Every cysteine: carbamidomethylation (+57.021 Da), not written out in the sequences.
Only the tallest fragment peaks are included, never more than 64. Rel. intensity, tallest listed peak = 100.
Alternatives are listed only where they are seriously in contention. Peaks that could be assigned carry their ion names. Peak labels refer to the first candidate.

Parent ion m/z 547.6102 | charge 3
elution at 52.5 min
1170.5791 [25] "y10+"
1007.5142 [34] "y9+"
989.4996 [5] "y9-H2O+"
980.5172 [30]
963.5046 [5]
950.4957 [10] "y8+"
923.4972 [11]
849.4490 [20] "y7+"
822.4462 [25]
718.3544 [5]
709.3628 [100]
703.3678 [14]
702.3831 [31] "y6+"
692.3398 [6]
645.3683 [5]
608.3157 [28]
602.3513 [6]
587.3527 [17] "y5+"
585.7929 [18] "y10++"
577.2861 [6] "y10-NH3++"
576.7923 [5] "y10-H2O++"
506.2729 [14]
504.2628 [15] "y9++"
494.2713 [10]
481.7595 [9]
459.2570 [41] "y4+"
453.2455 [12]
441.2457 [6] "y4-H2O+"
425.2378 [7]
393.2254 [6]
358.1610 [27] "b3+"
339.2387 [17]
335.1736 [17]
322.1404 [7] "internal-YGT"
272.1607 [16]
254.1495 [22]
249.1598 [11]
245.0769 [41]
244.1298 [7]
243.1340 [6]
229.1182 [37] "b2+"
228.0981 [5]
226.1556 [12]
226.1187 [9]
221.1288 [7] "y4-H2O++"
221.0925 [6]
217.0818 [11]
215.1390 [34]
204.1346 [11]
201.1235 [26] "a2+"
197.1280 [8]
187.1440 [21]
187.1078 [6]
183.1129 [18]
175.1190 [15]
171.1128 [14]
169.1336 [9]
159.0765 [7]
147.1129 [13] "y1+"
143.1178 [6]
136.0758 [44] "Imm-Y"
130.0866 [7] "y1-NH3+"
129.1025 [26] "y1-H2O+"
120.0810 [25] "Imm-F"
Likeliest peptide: LDEIYGTFDKPSQK 99%
PTMs: none | Share of listed intensity explained: 42% | Bond coverage: 10 of 13 | Protein match: Large ribosomal subunit protein uL4 C-terminal domain-containing protein (LOC101253039, A0A3Q7IM38) | Order not shown by the fragments: L1-D2, P11-Q13
Looks chimeric with: LGTITNTAFR, charge 2, m/z 547.30; its peaks: b2+ at 171.11 | y1+ at 175.12 | b3+ at 272.16 | y3+ at 393.23 | y4+ at 494.27 | y5+ at 608.32 | y6+ at 709.36 | y7+ at 822.45 | y8+ at 923.50 | y9+ at 980.52

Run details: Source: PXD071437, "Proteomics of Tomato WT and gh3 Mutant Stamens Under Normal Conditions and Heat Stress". Sample source (organism): Solanum lycopersicum. Sample conditions: strain: Micro-Tom; material: stamens from 10 mm floral buds. Digest: trypsin. For these measurements the instrument was Q Exactive.